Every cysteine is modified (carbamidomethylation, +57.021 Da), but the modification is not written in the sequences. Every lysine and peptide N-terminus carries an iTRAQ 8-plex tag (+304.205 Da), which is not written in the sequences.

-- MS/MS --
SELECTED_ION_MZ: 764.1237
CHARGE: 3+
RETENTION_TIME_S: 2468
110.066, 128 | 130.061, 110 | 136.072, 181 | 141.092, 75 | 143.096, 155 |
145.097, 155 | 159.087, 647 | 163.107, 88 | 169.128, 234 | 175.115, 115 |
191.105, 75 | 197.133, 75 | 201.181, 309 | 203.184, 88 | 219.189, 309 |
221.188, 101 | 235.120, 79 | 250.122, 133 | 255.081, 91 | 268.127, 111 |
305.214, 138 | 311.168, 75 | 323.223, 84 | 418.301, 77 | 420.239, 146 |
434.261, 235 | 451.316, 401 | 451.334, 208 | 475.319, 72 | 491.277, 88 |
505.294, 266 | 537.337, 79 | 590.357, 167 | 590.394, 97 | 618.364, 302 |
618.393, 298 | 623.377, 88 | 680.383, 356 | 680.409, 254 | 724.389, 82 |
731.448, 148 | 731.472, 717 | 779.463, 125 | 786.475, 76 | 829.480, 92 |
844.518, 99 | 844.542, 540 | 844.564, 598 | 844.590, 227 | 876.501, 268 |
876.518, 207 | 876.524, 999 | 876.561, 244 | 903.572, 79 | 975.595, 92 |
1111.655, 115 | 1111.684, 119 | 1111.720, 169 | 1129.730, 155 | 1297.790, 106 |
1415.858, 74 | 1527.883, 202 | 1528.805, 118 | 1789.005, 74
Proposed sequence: EAIILPSTWVPVGGDK
P(correct): 0.99
PTMs: only the fixed ones | Monoisotopic mass: 2289.3194 Da | Precursor mass error: +13.0 ppm | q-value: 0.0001 | From protein: Cupin type-1 domain-containing protein (Ahy_B03g068481, A0A445AA44) | Organism: Arachis hypogaea
Identified fragments: 731.472 -> b4; 844.542 -> b5; 451.316 -> y1; 680.383 -> y4; 618.364 -> b3; 876.501 -> y6; 505.294 -> b2; 434.261 -> b1; 305.214 -> whole tag; 779.463 -> y5; 1111.655 -> b8-H2O; 975.595 -> y7; 623.377 -> y3

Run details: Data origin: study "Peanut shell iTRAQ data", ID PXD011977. The sample was prepared from Arachis hypogaea. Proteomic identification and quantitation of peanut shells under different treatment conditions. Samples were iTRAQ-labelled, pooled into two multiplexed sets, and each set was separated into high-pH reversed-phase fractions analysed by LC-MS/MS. Conditions of this sample: run type: fraction series; material: shell; extract: high-pH reversed-phase peptide fraction; itraq channels: mixed treatment conditions. The sample was digested using trypsin. The instrument used was TripleTOF 5600.